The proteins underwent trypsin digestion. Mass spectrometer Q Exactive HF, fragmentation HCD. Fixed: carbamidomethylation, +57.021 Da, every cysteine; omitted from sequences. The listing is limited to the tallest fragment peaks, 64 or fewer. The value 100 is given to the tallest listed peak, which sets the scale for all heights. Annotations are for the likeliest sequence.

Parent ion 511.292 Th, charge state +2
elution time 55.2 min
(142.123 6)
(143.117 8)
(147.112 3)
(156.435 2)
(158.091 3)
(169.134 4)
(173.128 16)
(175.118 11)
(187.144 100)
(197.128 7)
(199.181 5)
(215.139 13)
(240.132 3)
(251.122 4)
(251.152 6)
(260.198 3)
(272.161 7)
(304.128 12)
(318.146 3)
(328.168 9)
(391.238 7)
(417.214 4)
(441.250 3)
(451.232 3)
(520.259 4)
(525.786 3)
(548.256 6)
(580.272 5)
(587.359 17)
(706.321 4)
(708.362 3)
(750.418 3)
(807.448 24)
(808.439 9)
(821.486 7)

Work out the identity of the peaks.
147.112 -> y1 | 260.198 -> y2 | 391.238 -> y3 | 587.359 -> y5 | 750.418 -> y6 | 807.448 -> y7 | 215.139 -> b2 | 272.161 -> b3 | 197.128 -> b2-H2O | 417.214 -> b4-H2O | 187.144 -> a2 | 318.146 -> int(GYP) | 328.168 -> int(PVM) | 441.250 -> int(PVMI)

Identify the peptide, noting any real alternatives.
1. TIGYPVMIK | confident, 99%

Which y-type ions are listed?
y1, y2, y3, y5, y6 and y7.

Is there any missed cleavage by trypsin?
The peptide contains none.

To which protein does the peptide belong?
Methylcrotonoyl-CoA carboxylase subunit alpha, mitochondrial (MCCC1, E1BGC1), residues 221 to 229.